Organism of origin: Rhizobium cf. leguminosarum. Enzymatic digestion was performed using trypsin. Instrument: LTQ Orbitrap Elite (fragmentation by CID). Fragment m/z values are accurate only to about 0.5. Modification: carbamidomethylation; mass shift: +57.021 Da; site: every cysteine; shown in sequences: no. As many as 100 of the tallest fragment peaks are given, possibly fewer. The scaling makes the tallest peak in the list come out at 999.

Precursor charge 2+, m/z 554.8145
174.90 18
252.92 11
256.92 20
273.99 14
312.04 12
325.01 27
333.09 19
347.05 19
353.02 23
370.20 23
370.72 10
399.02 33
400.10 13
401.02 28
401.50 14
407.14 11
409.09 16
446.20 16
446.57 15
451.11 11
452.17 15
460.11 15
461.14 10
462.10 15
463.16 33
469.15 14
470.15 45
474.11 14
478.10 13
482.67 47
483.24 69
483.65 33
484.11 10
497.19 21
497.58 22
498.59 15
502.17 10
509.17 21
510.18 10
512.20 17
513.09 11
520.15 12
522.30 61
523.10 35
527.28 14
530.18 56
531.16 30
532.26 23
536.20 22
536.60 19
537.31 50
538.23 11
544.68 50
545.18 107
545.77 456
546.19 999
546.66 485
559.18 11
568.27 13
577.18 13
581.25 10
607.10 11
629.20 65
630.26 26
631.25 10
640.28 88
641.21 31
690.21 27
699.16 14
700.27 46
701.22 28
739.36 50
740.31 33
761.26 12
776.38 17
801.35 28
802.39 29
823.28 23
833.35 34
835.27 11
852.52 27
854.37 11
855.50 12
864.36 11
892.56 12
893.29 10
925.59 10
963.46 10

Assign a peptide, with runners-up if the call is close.
1. QGAIVGLHGTR (very high, 99%)

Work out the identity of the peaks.
546.19 (parent-H2O++) | 546.66 (parent-NH3++) | 640.28 (y6) | 739.36 (y7) | 470.15 (y4) | 833.35 (b9) | 641.21 (y6 M+1) | 852.52 (y8) | 353.02 (b4-NH3) | 509.17 (b6-NH3)

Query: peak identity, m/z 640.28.
The peak at m/z 640.28 belongs to y6, i.e. the last 6 residues (GLHGTR), charge 1+.

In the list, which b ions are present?
b9.

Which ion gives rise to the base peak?
m/z 546.19 is identified as parent-H2O++, representing the whole peptide after loss of water.

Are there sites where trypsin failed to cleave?
Zero missed sites.